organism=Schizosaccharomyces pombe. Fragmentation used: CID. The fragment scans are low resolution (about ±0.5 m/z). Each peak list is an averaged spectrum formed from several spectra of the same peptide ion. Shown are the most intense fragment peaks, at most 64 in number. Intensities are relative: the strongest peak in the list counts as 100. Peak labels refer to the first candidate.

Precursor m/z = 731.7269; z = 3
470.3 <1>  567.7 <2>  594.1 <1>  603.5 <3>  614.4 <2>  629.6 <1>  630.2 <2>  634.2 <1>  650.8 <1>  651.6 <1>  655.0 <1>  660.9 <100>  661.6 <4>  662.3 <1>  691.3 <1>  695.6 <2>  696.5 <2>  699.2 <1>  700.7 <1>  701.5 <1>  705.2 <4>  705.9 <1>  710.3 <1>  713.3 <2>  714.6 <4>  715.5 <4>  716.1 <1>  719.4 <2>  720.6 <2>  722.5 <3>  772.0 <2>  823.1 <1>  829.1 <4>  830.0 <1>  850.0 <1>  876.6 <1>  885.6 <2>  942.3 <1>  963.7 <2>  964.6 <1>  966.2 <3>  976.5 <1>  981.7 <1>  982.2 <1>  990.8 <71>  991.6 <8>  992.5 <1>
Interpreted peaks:
- y13++, 715.5
- y15++ +NL, 829.1
- y16++ +L, 885.6
- y18++ +PL, 990.8
- y18+++, 660.9
Candidate sequences:
- NVPLLNLENPISGSQGLHYK | very likely
Elemental formula: C98H157N27O30; Explained intensity: 71%; Bonds covered: 4 of 19; Organism: Schizosaccharomyces pombe